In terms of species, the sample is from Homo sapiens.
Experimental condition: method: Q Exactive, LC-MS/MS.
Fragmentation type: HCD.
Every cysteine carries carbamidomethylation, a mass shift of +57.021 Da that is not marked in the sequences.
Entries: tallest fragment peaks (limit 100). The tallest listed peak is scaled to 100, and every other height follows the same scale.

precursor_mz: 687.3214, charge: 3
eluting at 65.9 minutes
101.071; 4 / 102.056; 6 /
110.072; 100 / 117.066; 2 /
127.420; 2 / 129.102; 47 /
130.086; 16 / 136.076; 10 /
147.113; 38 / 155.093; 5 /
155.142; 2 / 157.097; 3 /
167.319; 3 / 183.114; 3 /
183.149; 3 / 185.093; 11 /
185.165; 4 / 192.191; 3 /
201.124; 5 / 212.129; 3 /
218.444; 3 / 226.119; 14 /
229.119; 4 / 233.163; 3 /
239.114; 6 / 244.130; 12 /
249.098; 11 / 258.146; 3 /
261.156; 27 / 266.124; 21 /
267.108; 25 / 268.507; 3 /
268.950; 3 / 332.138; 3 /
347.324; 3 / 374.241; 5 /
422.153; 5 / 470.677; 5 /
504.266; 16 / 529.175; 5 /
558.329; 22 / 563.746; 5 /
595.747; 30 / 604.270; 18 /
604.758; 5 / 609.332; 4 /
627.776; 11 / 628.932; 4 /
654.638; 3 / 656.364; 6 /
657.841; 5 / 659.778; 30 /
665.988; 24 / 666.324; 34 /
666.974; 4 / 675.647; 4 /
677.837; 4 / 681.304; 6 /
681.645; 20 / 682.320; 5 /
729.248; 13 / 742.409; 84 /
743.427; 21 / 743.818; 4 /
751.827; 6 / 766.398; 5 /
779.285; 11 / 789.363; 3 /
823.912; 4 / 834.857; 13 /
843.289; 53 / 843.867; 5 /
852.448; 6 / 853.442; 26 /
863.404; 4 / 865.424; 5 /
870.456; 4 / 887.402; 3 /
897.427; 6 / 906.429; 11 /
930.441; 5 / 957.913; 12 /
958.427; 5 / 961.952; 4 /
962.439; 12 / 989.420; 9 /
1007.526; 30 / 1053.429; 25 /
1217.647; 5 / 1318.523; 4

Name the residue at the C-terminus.
Lysine, written K.

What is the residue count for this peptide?
18 amino acid residues.

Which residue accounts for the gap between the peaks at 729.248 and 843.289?
A residue mass of 114.043, that of asparagine (N), matches the observed gap of 114.041.

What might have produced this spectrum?
HEM[Oxidation]DAENPLHQPSPSLNK (prob. 99%)

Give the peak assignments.
mz,ion
147.113,y1
261.156,y2
374.241,y3
558.329,y5
742.409,y7
870.456,y8
1007.526,y9
504.266,y9²⁺
1217.647,y11
609.332,y11²⁺
766.398,y14²⁺
823.912,y15²⁺
897.427,y16²⁺
961.952,y17²⁺
267.108,b2
529.175,b4
729.248,b6
843.289,b7
422.153,b7²⁺
470.677,b8²⁺
1053.429,b9
595.747,b10²⁺
659.778,b11²⁺
751.827,b13²⁺
843.867,b15²⁺
129.102,y1-H2O
130.086,y1-NH3
244.130,y2-NH3
852.448,y8-H2O
853.442,y8-NH3
657.841,y12-NH3²⁺
865.424,y16-CH4SO²⁺
249.098,b2-H2O
834.857,b15-H2O²⁺
239.114,a2
665.988,prec-CH4SO³⁺
681.645,prec-NH3³⁺
157.097,int. PS-CO
183.114,int. SL-H2O
185.093,int. PS
201.124,int. SL
226.119,int. QP
266.124,int. HQ
101.071,imm. Q
102.056,imm. E
110.072,imm. H
666.324,prec-CH4SO³⁺ iso1

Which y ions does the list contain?
y1, y2, y3, y5, y7, y8, y9, y11, y14, y15, y16 and y17.

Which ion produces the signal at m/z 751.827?
Identity of m/z 751.827: b13²⁺ - the first 13 residues (HEMDAENPLHQPS), charge 2+.